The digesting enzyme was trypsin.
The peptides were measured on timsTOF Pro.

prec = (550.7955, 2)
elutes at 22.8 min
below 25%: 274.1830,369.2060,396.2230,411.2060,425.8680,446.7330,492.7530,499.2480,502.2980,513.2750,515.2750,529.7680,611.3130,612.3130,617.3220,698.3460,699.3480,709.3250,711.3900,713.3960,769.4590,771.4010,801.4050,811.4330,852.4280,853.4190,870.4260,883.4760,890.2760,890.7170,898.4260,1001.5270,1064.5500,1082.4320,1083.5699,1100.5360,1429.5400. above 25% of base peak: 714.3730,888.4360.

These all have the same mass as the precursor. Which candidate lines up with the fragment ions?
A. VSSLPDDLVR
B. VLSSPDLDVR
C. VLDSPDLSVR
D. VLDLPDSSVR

B.

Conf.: 99%
Peaks accounted for:
mz,ion
274.1830,y2
492.7530,y9-NH3++
502.2980,y4
617.3220,y5
714.3730,y6
801.4050,y7
870.4260,y8-H2O
888.4360,y8
1001.5270,y9